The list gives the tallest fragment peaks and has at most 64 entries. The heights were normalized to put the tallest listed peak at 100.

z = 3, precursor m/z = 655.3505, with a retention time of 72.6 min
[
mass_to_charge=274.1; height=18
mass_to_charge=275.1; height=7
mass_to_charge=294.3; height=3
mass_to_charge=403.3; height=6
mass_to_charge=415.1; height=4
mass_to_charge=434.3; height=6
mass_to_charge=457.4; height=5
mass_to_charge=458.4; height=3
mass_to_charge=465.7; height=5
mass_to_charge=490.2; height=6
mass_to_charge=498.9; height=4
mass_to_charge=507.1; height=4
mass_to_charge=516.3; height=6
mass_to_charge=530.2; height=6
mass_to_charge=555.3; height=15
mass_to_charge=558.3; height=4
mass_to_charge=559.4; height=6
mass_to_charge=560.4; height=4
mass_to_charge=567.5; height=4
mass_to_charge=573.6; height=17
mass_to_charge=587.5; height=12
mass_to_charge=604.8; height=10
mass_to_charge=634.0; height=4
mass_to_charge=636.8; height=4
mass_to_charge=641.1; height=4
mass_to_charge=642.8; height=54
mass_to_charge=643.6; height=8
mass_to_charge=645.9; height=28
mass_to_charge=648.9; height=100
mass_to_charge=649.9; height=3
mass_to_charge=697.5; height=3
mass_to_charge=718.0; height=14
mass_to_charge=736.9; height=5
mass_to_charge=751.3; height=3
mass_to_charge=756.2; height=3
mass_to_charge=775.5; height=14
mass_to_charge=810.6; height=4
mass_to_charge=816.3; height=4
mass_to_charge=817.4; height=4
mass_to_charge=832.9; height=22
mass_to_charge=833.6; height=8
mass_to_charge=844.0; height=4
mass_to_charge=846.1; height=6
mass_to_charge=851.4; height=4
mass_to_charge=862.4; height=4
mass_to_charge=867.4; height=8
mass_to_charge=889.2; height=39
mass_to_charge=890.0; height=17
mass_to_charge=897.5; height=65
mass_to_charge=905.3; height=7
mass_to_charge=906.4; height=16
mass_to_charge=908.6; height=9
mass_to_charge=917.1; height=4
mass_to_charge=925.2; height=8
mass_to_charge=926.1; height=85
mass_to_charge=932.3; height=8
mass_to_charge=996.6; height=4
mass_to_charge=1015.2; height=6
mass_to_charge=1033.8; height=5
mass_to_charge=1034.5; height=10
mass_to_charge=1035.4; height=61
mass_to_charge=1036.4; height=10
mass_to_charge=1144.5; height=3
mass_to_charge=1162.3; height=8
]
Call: LGEDDILVIEGIHGLNEK
Confidence: 0.99
Chemical formula: C86H142N22O30
Calculated mass: 1963.0262 Da
Mass error: +1.8 ppm
Stretches of unproven order: G11-K18
Interpreted peaks:
[
mass_to_charge=274.1; height=18; label=n/a
mass_to_charge=275.1; height=7; label=n/a
mass_to_charge=294.3; height=3; label=n/a
mass_to_charge=403.3; height=6; label=n/a
mass_to_charge=415.1; height=4; label=b4
mass_to_charge=434.3; height=6; label=n/a
mass_to_charge=457.4; height=5; label=n/a
mass_to_charge=458.4; height=3; label=n/a
mass_to_charge=465.7; height=5; label=n/a
mass_to_charge=490.2; height=6; label=n/a
mass_to_charge=498.9; height=4; label=y9^2
mass_to_charge=507.1; height=4; label=n/a
mass_to_charge=516.3; height=6; label=n/a
mass_to_charge=530.2; height=6; label=b5
mass_to_charge=555.3; height=15; label=y10^2
mass_to_charge=558.3; height=4; label=n/a
mass_to_charge=559.4; height=6; label=n/a
mass_to_charge=560.4; height=4; label=n/a
mass_to_charge=567.5; height=4; label=n/a
mass_to_charge=573.6; height=17; label=n/a
mass_to_charge=587.5; height=12; label=n/a
mass_to_charge=604.8; height=10; label=y11^2
mass_to_charge=634.0; height=4; label=n/a
mass_to_charge=636.8; height=4; label=n/a
mass_to_charge=641.1; height=4; label=n/a
mass_to_charge=642.8; height=54; label=n/a
mass_to_charge=643.6; height=8; label=n/a
mass_to_charge=645.9; height=28; label=n/a
mass_to_charge=648.9; height=100; label=n/a
mass_to_charge=649.9; height=3; label=n/a
mass_to_charge=697.5; height=3; label=n/a
mass_to_charge=718.0; height=14; label=y13^2
mass_to_charge=736.9; height=5; label=n/a
mass_to_charge=751.3; height=3; label=n/a
mass_to_charge=756.2; height=3; label=b7
mass_to_charge=775.5; height=14; label=y14^2
mass_to_charge=810.6; height=4; label=n/a
mass_to_charge=816.3; height=4; label=n/a
mass_to_charge=817.4; height=4; label=n/a
mass_to_charge=832.9; height=22; label=y15^2
mass_to_charge=833.6; height=8; label=n/a
mass_to_charge=844.0; height=4; label=n/a
mass_to_charge=846.1; height=6; label=n/a
mass_to_charge=851.4; height=4; label=n/a
mass_to_charge=862.4; height=4; label=n/a
mass_to_charge=867.4; height=8; label=y8
mass_to_charge=889.2; height=39; label=n/a
mass_to_charge=890.0; height=17; label=n/a
mass_to_charge=897.5; height=65; label=y16^2
mass_to_charge=905.3; height=7; label=n/a
mass_to_charge=906.4; height=16; label=n/a
mass_to_charge=908.6; height=9; label=n/a
mass_to_charge=917.1; height=4; label=n/a
mass_to_charge=925.2; height=8; label=n/a
mass_to_charge=926.1; height=85; label=y17^2
mass_to_charge=932.3; height=8; label=n/a
mass_to_charge=996.6; height=4; label=y9
mass_to_charge=1015.2; height=6; label=n/a
mass_to_charge=1033.8; height=5; label=n/a
mass_to_charge=1034.5; height=10; label=n/a
mass_to_charge=1035.4; height=61; label=n/a
mass_to_charge=1036.4; height=10; label=n/a
mass_to_charge=1144.5; height=3; label=n/a
mass_to_charge=1162.3; height=8; label=n/a
]

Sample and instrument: Digestion was done with trypsin. The fragments were produced by CID. MS2 resolution: low (0.5 m/z tolerance).